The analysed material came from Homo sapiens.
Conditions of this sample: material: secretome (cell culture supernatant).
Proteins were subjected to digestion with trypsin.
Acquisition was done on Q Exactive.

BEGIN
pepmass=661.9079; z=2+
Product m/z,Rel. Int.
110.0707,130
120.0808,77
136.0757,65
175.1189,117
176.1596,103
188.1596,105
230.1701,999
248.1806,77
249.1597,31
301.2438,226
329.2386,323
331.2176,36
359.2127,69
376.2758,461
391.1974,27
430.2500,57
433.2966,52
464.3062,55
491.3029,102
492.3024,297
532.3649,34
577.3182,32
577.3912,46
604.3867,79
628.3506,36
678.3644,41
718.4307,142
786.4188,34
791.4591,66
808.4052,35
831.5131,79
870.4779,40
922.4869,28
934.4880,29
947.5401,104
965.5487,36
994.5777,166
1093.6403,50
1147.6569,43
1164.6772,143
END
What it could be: {"[TMT6plex]-EAFTLVGK[TMT6plex]": 0.95}
Mods: a TMT 6/10/11-plex tag on the N-terminus and a TMT 6/10/11-plex tag on K8
Chemical formula: C56[13C]8H105N11[15N]2O16
Monoisotopic mass: 1321.8011 Da
Bonds covered: 7 of 7
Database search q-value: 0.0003
Source protein: RING finger protein 37 (UBOX5, O94941)
Position in protein: 113-120
Species: Homo sapiens
Residues whose order the peaks leave open: none
Matched peaks:
ion	m/z
tag ion	230.1701
y1	376.2758
b7	947.5401
immonium F	120.0808
b1	359.2127
b2	430.2500
y2	433.2966
b4	678.3644
a1	331.2176
y3	532.3649
b3	577.3182
Probably co-isolated: [TMT6plex]-VYINLDK[TMT6plex], charge 2, m/z 661.91; its peaks: y2 491.3029, b2 492.3024, y3 604.3867, y4 718.4307, y5 831.5131, y6 994.5777